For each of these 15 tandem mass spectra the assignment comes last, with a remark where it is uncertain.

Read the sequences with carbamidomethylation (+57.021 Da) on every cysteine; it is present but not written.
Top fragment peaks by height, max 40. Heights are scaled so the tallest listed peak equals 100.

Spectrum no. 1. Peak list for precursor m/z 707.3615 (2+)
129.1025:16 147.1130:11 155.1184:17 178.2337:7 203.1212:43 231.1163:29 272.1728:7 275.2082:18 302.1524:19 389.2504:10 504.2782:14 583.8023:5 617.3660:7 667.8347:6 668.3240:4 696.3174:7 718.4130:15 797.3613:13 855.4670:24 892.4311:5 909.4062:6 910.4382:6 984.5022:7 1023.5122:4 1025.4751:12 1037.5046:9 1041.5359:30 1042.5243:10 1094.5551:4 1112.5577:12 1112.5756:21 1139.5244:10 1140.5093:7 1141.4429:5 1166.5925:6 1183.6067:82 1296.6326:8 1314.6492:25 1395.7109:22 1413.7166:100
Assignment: VMAAGEHTIN[+0.9840]NKK, probable, 95%
Mass error: +0.2 ppm | Intensity explained: 84% | Residues whose order the peaks leave open: none
Interpreted peaks: 129.1025 y1-H2O; 147.1130 y1; 203.1212 a2; 231.1163 b2; 275.2082 y2; 302.1524 b3; 389.2504 y3; 504.2782 y4; 583.8023 y11-NH3++; 617.3660 y5; 668.3240 a7; 696.3174 b7; 718.4130 y6; 797.3613 b8; 855.4670 y7; 892.4311 b9-H2O; 910.4382 b9; 984.5022 y8; 1023.5122 y9-H2O; 1025.4751 b10; 1041.5359 y9; 1094.5551 y10-H2O; 1112.5756 y10; 1139.5244 b11; 1166.5925 y11-NH3; 1183.6067 y11; 1296.6326 y12-H2O; 1314.6492 y12; 1413.7166 p

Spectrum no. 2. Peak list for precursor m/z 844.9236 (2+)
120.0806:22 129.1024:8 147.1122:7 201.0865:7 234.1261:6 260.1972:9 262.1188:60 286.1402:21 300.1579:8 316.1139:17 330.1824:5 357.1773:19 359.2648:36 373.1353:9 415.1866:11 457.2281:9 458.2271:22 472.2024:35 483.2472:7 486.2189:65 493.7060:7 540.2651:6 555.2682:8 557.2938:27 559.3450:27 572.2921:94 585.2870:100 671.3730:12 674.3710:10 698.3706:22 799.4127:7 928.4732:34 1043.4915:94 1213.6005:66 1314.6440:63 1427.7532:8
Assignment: FNLTGLN[+0.9840]EQVPHYR, confident, 99%
Mass error: +0.5 ppm | Intensity explained: 65% | Residues whose order the peaks leave open: F1-N2, G5-L6, P11-R14
Interpreted peaks: 120.0806 immonium F; 234.1261 a2; 262.1188 b2; 286.1402 int GLN[+0.9840]; 357.1773 int EQV; 373.1353 int N[+0.9840]EQ; 457.2281 y3-H2O; 472.2024 int N[+0.9840]EQV; 486.2189 int LN[+0.9840]EQ; 555.2682 y4-NH3; 572.2921 y4; 671.3730 y5; 799.4127 y6; 928.4732 y7; 1043.4915 y8; 1213.6005 y10; 1314.6440 y11; 1427.7532 y12

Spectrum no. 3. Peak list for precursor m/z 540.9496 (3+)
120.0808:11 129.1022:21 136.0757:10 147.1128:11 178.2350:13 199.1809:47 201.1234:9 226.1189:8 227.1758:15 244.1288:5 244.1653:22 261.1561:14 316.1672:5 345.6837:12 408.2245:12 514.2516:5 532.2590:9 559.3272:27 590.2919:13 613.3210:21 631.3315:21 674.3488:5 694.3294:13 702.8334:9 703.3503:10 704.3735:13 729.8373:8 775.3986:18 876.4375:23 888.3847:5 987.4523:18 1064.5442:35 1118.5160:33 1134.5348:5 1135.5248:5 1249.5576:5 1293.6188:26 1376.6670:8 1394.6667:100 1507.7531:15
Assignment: LLTGGN[+0.9840]DRNATVFNK, likely, 80% or LLTGGNDRN[+0.9840]ATVFNK, unlikely, 20%
The doubt is over which residue is modified.
Interpreted peaks (best match): 120.0808 immonium F; 129.1022 y1-H2O; 147.1128 y1; 199.1809 a2; 201.1234 int TV; 227.1758 b2; 244.1288 y2-NH3; 261.1561 y2; 408.2245 y3; 590.2919 y10++; 1064.5442 y9; 1293.6188 y12; 1376.6670 y13-H2O; 1394.6667 y13; 1507.7531 y14

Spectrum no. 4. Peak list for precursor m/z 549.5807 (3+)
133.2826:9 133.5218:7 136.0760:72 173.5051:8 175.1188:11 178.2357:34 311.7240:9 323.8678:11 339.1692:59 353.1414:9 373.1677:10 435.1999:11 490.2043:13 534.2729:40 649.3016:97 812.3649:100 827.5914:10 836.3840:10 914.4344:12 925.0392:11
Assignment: CTLDETLYDVMER at M+2, confident, 99%
Intensity explained: 63% | Residues whose order the peaks leave open: C1-D4, E5-L7, M11-E12
Interpreted peaks: 136.0760 immonium Y; 175.1188 y1; 435.1999 y3; 490.2043 b4; 534.2729 y4; 649.3016 y5; 812.3649 y6

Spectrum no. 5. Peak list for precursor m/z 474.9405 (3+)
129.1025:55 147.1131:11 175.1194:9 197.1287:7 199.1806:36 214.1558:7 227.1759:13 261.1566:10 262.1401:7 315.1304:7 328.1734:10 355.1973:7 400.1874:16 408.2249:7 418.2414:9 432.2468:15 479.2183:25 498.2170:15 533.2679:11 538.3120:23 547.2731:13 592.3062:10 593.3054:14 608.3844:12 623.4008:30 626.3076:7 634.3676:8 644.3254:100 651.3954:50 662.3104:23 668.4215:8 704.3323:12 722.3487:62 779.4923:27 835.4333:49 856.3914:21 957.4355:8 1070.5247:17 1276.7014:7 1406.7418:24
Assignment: [+43.0058]-QRPLLKPDGLDK, probable, 85% or none of these, unlikely, 15%
Mass error: +0.4 ppm | Intensity explained: 46% | Residues whose order the peaks leave open: Q1-R2, P3-L4, G9-L10
Interpreted peaks: 129.1025 y1-H2O; 147.1131 y1; 262.1401 y2; 328.1734 b2; 432.2468 y4; 498.2170 int PDGLD; 538.3120 b4; 547.2731 y5; 623.4008 a5; 634.3676 b5-NH3; 644.3254 y6; 651.3954 b5; 779.4923 b6; 1276.7014 b11

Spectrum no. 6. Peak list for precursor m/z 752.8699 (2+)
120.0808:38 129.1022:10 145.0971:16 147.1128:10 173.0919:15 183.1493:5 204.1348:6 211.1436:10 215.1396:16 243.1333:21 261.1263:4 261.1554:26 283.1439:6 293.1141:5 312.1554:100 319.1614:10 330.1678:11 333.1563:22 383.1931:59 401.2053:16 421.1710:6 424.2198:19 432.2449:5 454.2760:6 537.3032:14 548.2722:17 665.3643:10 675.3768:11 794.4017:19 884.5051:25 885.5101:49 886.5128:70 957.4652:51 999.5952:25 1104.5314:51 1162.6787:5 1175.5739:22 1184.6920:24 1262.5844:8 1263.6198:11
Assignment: [+27.9949]-TISAFYEQLYNK, probable, 90%
Mass error: +0.5 ppm | Intensity explained: 62% | Residues whose order the peaks leave open: T1-I2
Interpreted peaks: 120.0808 immonium F; 129.1022 y1-H2O; 147.1128 y1; 215.1396 a2; 243.1333 b2; 261.1554 y2; 293.1141 int YE; 312.1554 b3-H2O; 330.1678 b3; 383.1931 b4-H2O; 401.2053 b4; 421.1710 int YEQ; 424.2198 y3; 537.3032 y4; 548.2722 b5; 665.3643 y5; 794.4017 y6; 957.4652 y7; 1104.5314 y8; 1175.5739 y9; 1262.5844 y10

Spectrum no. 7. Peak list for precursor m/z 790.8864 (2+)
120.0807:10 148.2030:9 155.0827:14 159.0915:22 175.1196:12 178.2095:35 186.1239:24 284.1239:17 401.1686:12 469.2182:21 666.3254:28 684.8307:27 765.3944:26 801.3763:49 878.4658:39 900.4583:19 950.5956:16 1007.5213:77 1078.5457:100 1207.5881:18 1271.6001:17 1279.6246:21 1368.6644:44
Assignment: ATEAEAELVAEFSGR at M+1, confident, 99%
Intensity explained: 54% | Residues whose order the peaks leave open: A1-A4, A10-G14
Interpreted peaks: 120.0807 immonium F; 155.0827 b2-H2O; 175.1196 y1; 284.1239 b3-H2O; 401.1686 int EAEA; 666.3254 y6; 765.3944 y7; 878.4658 y8; 1007.5213 y9; 1078.5457 y10; 1207.5881 y11

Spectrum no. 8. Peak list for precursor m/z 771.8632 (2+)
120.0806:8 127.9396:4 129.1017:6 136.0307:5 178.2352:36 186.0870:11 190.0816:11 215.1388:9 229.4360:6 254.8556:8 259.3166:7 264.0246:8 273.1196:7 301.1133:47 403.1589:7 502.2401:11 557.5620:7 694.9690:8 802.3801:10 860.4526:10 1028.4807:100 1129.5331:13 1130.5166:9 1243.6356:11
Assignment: DGQITPESNVQFHA, probable, 90%
Mass error: +0.5 ppm | Intensity explained: 60% | Residues whose order the peaks leave open: D1-Q3, P6-E7, S8-V10, Q11-A14
Interpreted peaks: 120.0806 immonium F; 186.0870 int GQ; 215.1388 int IT; 273.1196 a3; 301.1133 b3; 502.2401 y4; 802.3801 y7; 1028.4807 y9; 1129.5331 y10

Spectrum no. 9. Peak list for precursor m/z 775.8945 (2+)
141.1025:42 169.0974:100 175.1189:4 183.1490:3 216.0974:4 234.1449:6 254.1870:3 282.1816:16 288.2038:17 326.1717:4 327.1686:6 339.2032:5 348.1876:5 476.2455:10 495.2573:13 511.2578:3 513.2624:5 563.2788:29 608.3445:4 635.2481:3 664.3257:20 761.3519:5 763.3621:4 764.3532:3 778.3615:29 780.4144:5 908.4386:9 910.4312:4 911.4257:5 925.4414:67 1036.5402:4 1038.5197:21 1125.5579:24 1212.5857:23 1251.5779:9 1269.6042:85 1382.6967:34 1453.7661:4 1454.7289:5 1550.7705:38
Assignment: PAIGSSIFNTSQNSK, confident, 99%
Mass error: +0.5 ppm | Intensity explained: 80% | Residues whose order the peaks leave open: P1-A2, S14-K15
Interpreted peaks: 141.1025 a2; 169.0974 b2; 216.0974 int NT; 234.1449 y2; 254.1870 a3; 282.1816 b3; 339.2032 b4; 348.1876 y3; 476.2455 y4; 495.2573 b6-H2O; 513.2624 b6; 563.2788 y5; 608.3445 b7-H2O; 664.3257 y6; 778.3615 y7; 925.4414 y8; 1038.5197 y9; 1125.5579 y10; 1212.5857 y11; 1269.6042 y12; 1382.6967 y13

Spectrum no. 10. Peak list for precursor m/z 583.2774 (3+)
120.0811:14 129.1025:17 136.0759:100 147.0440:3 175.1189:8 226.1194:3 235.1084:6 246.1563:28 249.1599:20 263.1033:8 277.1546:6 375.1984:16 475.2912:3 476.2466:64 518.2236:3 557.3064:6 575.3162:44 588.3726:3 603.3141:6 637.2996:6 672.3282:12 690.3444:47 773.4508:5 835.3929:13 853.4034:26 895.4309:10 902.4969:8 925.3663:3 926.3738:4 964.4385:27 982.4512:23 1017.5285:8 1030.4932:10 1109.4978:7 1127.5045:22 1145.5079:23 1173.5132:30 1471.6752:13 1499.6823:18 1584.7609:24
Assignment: YLT[-18.0106]DKYEYDVTEAR, possible, 45% or YLTD[-18.0106]KYEYDVTEAR, possible, 40%
The doubt is over which residue is modified.
Interpreted peaks (best match): 136.0759 immonium Y; 175.1189 y1; 246.1563 y2; 249.1599 a2; 277.1546 b2; 375.1984 y3; 476.2466 y4; 557.3064 y5-H2O; 575.3162 y5; 603.3141 b5; 637.2996 y10++; 672.3282 y6-H2O; 690.3444 y6; 835.3929 y7-H2O; 853.4034 y7; 895.4309 b7; 964.4385 y8-H2O; 982.4512 y8; 1127.5045 y9-H2O; 1145.5079 y9; 1173.5132 b9; 1471.6752 y12; 1584.7609 y13

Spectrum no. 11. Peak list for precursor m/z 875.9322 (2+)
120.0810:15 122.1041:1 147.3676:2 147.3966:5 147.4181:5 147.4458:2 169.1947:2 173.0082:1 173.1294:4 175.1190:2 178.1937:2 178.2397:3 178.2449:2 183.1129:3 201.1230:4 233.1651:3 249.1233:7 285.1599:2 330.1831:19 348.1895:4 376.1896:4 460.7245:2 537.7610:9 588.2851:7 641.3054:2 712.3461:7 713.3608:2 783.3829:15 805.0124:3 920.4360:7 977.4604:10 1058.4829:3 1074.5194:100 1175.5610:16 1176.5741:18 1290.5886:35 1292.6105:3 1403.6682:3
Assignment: no reliable match

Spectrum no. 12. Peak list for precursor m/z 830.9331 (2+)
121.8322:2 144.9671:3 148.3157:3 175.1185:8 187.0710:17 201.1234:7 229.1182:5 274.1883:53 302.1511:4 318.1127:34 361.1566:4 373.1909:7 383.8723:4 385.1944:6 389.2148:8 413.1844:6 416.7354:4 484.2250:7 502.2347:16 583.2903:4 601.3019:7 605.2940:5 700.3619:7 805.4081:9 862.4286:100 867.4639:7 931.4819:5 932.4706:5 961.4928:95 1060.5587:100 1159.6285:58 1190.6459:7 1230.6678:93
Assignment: EGMIAVVVGSITN[+0.9840]DVR, confident, 98%
Mass error: +0.9 ppm | Intensity explained: 92% | Residues whose order the peaks leave open: E1-G2, S10-I11, T12-N13
Interpreted peaks: 175.1185 y1; 187.0710 b2; 201.1234 int SI; 274.1883 y2; 302.1511 int GMI; 318.1127 b3; 373.1909 int GMIA; 389.2148 y3; 413.1844 b4-H2O; 484.2250 b5-H2O; 502.2347 b5; 583.2903 b6-H2O; 601.3019 b6; 605.2940 y5; 700.3619 b7; 805.4081 y7; 862.4286 y8; 961.4928 y9; 1060.5587 y10; 1159.6285 y11; 1230.6678 y12

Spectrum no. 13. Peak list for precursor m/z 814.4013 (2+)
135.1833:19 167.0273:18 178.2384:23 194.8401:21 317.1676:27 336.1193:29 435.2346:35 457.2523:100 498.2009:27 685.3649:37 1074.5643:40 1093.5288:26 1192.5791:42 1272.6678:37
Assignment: EPEPTFEILN[+0.9840]NPAR, probable, 85% or none of these, unlikely, 15%
Mass error: -0.6 ppm | Intensity explained: 45% | Residues whose order the peaks leave open: E1-E3, P4-T5, F6-I8, L9-N10, N11-R14
Interpreted peaks: 457.2523 y4; 685.3649 y6; 1074.5643 y9; 1272.6678 y11

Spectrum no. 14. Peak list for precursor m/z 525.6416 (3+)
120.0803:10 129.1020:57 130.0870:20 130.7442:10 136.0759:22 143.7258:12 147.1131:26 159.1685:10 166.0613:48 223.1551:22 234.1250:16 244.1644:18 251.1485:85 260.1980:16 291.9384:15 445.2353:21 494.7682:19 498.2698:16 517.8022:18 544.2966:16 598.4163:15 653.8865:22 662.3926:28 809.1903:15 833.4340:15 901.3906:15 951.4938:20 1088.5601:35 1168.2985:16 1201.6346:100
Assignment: LHGLTHTEVVNILK at M+1, confident, 99%
Intensity explained: 59% | Residues whose order the peaks leave open: L1-H2, G3-E8
Interpreted peaks: 129.1020 y1-H2O; 130.0870 y1-NH3; 147.1131 y1; 223.1551 a2; 244.1644 y4++; 251.1485 b2; 260.1980 y2; 445.2353 b8++; 494.7682 b9++; 517.8022 y9-H2O++; 544.2966 b10++; 662.3926 y12++; 1201.6346 b11

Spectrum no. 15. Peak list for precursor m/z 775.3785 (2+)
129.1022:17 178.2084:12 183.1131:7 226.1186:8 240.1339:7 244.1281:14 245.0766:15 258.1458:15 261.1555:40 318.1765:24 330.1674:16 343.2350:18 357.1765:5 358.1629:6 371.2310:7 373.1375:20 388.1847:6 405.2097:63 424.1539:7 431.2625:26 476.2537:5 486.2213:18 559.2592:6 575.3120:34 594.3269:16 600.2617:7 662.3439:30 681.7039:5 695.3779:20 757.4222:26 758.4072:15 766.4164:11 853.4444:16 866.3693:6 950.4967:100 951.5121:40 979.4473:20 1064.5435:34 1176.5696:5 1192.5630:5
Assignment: LN[+0.9840]EQNPSATYGINK, probable, 95%
Mass error: +0.3 ppm | Intensity explained: 51% | Residues whose order the peaks leave open: L1-E3, G11-I12, N13-K14
Interpreted peaks: 129.1022 y1-H2O; 244.1281 y2-NH3; 245.0766 int N[+0.9840]E; 261.1555 y2; 330.1674 a3; 357.1765 int PSAT; 358.1629 b3; 373.1375 int N[+0.9840]EQ; 431.2625 y4; 486.2213 b4; 594.3269 y5; 600.2617 b5; 695.3779 y6; 766.4164 y7; 853.4444 y8; 950.4967 y9; 1064.5435 y10

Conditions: Organisms in this study: Spodoptera frugiperda and Trichoplusia ni. The peptides come from proteins digested with trypsin. The peak lists were processed by MaxQuant, which moves fragments of known charge to their 1+ m/z.